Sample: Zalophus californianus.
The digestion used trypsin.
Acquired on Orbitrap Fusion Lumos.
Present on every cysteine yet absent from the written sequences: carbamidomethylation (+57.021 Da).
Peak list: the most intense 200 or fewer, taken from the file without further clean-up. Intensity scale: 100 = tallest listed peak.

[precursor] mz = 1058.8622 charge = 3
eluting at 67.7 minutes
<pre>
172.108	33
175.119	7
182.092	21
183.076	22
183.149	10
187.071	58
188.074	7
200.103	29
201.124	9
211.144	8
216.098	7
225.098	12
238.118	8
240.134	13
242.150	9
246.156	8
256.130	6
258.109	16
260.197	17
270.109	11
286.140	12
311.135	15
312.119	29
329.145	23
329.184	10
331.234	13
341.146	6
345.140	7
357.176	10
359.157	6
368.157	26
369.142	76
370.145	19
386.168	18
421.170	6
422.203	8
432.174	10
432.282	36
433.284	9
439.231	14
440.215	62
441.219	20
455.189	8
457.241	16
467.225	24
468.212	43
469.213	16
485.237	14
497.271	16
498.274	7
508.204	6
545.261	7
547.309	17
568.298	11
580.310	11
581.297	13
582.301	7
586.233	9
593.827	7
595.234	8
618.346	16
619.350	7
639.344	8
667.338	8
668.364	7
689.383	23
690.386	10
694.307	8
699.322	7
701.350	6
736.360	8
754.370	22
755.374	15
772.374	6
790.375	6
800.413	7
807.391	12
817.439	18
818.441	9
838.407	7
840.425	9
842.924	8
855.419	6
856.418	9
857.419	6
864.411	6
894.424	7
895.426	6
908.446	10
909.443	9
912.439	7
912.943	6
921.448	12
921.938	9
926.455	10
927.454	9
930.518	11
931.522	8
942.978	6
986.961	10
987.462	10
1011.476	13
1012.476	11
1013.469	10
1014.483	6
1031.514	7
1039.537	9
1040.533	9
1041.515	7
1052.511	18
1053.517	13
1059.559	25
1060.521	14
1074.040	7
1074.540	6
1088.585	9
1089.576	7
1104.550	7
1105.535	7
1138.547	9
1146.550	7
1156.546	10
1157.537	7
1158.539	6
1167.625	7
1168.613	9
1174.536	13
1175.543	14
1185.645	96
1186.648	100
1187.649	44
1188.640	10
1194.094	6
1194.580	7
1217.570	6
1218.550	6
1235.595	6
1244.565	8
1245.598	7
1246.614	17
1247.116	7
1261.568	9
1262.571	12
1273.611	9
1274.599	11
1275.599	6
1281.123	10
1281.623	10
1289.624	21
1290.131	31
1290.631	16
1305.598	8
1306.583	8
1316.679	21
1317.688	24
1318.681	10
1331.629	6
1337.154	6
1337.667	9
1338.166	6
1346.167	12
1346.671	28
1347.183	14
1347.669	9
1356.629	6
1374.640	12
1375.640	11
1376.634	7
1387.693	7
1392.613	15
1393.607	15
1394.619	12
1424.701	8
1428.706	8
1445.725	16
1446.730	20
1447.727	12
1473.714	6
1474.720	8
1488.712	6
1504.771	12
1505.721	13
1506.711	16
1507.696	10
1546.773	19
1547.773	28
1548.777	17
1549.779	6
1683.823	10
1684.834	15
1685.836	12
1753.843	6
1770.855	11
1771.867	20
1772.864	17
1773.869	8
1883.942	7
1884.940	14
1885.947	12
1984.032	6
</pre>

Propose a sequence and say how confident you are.
QAEGVLSSQEYVLSHTEMPGTLQAADTAIK
Est. probability: 0.99
Other candidates: -

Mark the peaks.
- y12 iso1, 1186.648
- y12, 1185.645
- b4-NH3, 369.142
- int EG, 187.071
- y12 iso2, 1187.649
- b5-NH3, 468.212
- y4, 432.282
- a2, 172.108
- b3-NH3, 312.119
- b2, 200.103
- y15 iso1, 1547.773
- b4-H2O, 368.157
- y13 iso1, 1317.688
- b5-H2O, 467.225
- b3, 329.145
- y7, 689.383
- b8-H2O, 754.370
- b2-NH3, 183.076
- y13, 1316.679
- b2-H2O, 182.092
- y17 iso1, 1771.867
- y14 iso1, 1446.730
- y15, 1546.773
- b4-NH3 iso1, 370.145
- b4, 386.168
- y8, 817.439
- y2, 260.197
- y5, 547.309
- y15 iso2, 1548.777
- y17 iso2, 1772.864
- int QE, 258.109
- y6, 618.346
- b5-NH3 iso1, 469.213
- a5, 457.241
- int PGTLQ, 497.271
- y14, 1445.725
- y16 iso1, 1684.834
- b3-H2O, 311.135
- b8-H2O iso1, 755.374
- b11-H2O iso1, 1175.543
- int LSHT, 439.231
- y18 iso1, 1884.940
- b5, 485.237
- b6-NH3, 581.297
- b11-H2O, 1174.536
- b10-H2O, 1011.476
- b29-H2O++, 1505.721
- y3, 331.234
- y16 iso2, 1685.836
- y14 iso2, 1447.727
- int EGV, 286.140
- y18 iso2, 1885.947
- int SH, 225.098
- b12-NH3, 1274.599
- y9, 930.518
- y17, 1770.855
- b10-H2O iso1, 1012.476
- b6-H2O, 580.310
- y7 iso1, 690.386
- y13 iso2, 1318.681
- b18-NH3++ iso1, 987.462
- y16, 1683.823
- b18-NH3++, 986.961
- int SSQE, 432.174
- int AEGV, 357.176
- int LQ, 242.150
- y4 iso1, 433.284
- y25-NH3++ iso1, 1337.667
- b16-H2O++, 856.418
- y12-NH3, 1168.613
- y8 iso1, 818.441
- b12-H2O, 1273.611
- int LS, 201.124
- y11, 1088.585
- b14-NH3, 1474.720
- b7-H2O, 667.338
- y17 iso3, 1773.869
- int PGT-H2O, 238.118
- y14-NH3, 1428.706
- int SHTE, 455.189
- y9 iso1, 931.522
- y12-H2O, 1167.625
- int PGTLQ iso1, 498.274
- y8-NH3, 800.413
- int SQ, 216.098
- y23++, 1245.598
- b6-NH3 iso1, 582.301
- y6 iso1, 619.350
- int SQE, 345.140
- y18, 1883.942
- int EG iso1, 188.074
- b14-H2O, 1473.714
- b8, 772.374
- y15 iso3, 1549.779
- y17-NH3, 1753.843
- int QEY, 421.170
- y25-NH3++, 1337.154
- int AADT, 359.157
- b12-NH3 iso1, 1275.599
- y25-NH3++ iso2, 1338.166
- int PGT, 256.130
- int SQEY, 508.204

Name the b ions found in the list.
b2, b3, b4, b5 and b8.